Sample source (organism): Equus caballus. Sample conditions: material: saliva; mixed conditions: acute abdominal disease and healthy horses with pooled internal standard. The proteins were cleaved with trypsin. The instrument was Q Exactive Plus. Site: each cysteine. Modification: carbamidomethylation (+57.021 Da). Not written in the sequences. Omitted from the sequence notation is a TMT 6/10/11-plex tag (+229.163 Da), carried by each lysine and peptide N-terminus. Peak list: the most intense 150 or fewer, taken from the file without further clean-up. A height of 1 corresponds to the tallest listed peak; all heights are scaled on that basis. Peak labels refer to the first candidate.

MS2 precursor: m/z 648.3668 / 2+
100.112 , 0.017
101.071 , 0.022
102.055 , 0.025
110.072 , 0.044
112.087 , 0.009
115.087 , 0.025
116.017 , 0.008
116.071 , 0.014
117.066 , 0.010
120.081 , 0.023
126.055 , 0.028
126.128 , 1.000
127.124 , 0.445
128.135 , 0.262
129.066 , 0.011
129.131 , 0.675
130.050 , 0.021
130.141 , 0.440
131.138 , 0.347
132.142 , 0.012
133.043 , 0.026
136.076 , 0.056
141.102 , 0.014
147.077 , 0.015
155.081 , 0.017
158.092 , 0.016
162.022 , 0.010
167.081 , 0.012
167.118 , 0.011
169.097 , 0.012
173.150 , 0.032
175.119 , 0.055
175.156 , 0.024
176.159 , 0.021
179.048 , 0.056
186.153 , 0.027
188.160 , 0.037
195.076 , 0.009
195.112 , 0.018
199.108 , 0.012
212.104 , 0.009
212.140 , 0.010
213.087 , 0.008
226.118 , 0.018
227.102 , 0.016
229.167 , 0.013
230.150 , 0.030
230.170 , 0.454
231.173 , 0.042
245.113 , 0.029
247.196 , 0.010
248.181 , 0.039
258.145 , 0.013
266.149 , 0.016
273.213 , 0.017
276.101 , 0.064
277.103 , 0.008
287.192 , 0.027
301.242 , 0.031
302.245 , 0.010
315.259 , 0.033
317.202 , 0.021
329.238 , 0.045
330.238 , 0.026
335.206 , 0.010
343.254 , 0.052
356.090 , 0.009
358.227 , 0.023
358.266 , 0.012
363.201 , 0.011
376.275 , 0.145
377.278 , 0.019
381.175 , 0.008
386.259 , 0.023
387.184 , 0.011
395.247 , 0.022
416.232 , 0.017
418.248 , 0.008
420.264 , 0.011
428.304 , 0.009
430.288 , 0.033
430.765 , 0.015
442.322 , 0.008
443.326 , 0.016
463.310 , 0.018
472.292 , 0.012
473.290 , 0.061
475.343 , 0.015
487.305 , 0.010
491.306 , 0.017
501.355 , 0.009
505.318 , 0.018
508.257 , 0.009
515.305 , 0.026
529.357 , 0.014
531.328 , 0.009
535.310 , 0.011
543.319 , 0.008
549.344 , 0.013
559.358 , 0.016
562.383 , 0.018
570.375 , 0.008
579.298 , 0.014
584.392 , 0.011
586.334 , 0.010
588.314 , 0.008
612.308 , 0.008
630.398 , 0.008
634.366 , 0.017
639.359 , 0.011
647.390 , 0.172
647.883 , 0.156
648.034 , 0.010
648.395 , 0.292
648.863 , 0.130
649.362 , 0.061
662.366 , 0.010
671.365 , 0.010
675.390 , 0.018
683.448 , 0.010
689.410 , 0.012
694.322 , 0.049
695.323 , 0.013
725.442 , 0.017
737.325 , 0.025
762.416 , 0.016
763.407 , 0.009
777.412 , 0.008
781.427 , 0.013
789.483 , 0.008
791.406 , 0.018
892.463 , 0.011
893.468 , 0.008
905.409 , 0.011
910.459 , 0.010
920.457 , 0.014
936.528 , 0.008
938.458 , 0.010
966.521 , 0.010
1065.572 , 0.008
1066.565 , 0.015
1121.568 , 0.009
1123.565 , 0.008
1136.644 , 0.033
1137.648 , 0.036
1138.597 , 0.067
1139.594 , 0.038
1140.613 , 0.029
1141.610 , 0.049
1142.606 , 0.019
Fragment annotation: 376.275 is y1, 505.318 is y2, 634.366 is y3, 781.427 is y4, 287.192 is b1, 386.259 is b2, 515.305 is b3, 662.366 is b4, 791.406 is b5, 920.457 is b6, 892.463 is y5-H2O, 358.266 is a2, 487.305 is a3, 639.359 is precursor-H2O++, 102.055 is imm. E, 120.081 is imm. F, 230.170 is tag ion, 126.128 is reporter ion, 127.124 is reporter ion, 128.135 is reporter ion, 129.131 is reporter ion, 130.141 is reporter ion, 131.138 is reporter ion, 132.142 is reporter ion 13C, 231.173 is tag ion 13C, 377.278 is y1 13C, 893.468 is y5-H2O 13C
Best hit: GVEFEEK
Reliability: more likely than not, 75%
Neutral mass: 1294.719 Da